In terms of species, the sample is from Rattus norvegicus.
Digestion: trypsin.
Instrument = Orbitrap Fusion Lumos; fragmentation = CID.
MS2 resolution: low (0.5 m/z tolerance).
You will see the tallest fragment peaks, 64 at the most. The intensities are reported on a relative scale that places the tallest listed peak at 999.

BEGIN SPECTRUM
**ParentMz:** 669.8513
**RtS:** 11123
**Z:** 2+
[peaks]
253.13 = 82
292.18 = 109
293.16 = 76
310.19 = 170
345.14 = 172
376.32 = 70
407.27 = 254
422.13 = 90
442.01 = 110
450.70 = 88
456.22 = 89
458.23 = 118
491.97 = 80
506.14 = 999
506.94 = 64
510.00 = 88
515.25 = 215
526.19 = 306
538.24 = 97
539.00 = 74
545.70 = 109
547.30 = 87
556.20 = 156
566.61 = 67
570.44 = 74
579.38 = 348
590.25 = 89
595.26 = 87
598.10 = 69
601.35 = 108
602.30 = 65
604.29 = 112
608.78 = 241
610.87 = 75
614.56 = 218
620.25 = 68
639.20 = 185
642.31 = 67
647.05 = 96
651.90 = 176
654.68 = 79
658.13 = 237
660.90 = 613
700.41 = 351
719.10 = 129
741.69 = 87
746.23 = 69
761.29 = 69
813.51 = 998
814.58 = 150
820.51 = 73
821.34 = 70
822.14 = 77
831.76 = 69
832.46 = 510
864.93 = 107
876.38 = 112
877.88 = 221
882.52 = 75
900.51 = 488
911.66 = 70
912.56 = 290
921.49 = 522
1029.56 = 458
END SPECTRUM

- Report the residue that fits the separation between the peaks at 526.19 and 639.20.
  That is a gap of 113.01, so it matches leucine or isoleucine (L/I) (residue mass 113.08).

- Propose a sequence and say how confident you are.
  (tmt)-ELEVLSEQY
How sure: very strong, 99%

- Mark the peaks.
  y2-H2O 292.18; y2 310.19; y3-NH3 422.13; y4 526.19; b3 601.35; y5 639.20; precursor-H2O(2+) 660.90; b4 700.41; b5 813.51; b5 M+1 814.58; b6-H2O 882.52; b6 900.51; b7 1029.56

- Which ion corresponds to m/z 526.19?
  Identity of m/z 526.19: y4 - the last 4 residues (SEQY), charge 1+.

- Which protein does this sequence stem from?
  Myosin phosphatase Rho-interacting protein (Mprip, Q9ERE6), residues 823 to 831.

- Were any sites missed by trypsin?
  No missed cleavages.